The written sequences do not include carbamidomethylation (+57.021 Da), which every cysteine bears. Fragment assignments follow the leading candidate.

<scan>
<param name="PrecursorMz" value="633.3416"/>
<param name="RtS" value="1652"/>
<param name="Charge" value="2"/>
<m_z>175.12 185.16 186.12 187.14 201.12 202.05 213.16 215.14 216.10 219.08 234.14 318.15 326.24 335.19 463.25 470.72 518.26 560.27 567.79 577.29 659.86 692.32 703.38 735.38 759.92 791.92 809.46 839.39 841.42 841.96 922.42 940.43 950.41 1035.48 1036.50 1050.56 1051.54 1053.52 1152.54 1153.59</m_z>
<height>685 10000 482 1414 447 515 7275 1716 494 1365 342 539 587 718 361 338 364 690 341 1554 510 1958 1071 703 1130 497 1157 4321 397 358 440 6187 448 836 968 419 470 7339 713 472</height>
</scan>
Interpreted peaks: 234.14 y2+, 335.19 y3+, 463.25 y4+, 577.29 y5+, 692.32 y6+, 839.39 y7+, 940.43 y8+, 470.72 y8++, 1053.52 y9+, 213.16 b2+, 326.24 b3+, 922.42 y8-H2O+, 518.26 y9-H2O++, 567.79 y10-H2O++, 185.16 a2+, 187.14 internal LT-CO, 215.14 internal LT
Hits: {"IVLTFDNQTSK": "near certain, 99%"}
Modified residues: none | Molecular formula: C56H92N14O19 | Matched intensity: 75% | Backbone bonds with an ion: 8 of 10 | Residues whose order the peaks leave open: I1-V2, S10-K11

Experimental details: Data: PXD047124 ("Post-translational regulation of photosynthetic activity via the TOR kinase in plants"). Organism(s): Nicotiana benthamiana. Recorded for this sample: material: leaf; treatment: biotin labelling; time: 2 h; extract: streptavidin enrichment of biotinylated proteins. Protein digestion was performed with trypsin. Instrument = Q Exactive; fragmentation = HCD.